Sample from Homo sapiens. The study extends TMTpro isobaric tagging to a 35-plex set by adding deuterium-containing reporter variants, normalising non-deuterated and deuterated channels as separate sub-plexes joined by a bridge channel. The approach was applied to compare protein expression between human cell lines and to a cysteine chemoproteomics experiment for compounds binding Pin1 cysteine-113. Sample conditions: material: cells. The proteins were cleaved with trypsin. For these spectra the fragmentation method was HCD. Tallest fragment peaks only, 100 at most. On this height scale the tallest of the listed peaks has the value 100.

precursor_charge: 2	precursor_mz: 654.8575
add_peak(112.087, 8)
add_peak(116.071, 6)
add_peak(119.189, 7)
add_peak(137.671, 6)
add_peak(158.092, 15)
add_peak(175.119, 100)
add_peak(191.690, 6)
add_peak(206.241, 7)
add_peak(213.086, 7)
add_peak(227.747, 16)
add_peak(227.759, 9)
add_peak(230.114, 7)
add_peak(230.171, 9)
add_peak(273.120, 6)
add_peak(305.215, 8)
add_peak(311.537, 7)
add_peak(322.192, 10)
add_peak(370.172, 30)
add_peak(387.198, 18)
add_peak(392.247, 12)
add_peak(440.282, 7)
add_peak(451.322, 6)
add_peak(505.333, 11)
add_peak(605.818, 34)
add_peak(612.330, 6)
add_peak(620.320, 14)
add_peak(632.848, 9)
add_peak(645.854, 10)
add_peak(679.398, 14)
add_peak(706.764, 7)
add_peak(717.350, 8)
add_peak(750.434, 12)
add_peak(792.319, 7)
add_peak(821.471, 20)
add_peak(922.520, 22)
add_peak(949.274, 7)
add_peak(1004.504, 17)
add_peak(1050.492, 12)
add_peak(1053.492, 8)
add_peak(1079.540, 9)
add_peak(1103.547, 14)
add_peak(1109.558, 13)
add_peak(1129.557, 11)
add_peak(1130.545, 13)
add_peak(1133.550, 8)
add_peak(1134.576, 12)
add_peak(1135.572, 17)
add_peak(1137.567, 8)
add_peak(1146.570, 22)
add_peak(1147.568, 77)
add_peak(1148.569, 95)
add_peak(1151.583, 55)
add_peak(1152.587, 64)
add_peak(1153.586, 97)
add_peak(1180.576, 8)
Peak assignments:
175.119,y1
387.198,y3
717.350,y7
392.247,b1
505.333,b2
679.398,b4
750.434,b5
821.471,b6
922.520,b7
158.092,y1-NH3
273.120,y2-NH3
370.172,y3-NH3
645.854,precursor-H2O(2+)
230.114,internal SAA
112.087,R-NH3 immonium
305.215,cleaved tag
Proposed sequence: [TMTpro]-SISSAATPDR - 0.99
Modifications: a TMTpro tag on the N-terminus | Molecular formula: C48[13C]7H94N14[15N]2O20 | Calculated monoisotopic mass: 1307.7006 Da | Cleavages seen: 8 of 9 | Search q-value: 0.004 | Source protein: MAP/microtubule affinity-regulating kinase 3 (MARK3, P27448) | Cleavage: one end was not made by the enzyme | Stretches of unproven order: P8-D9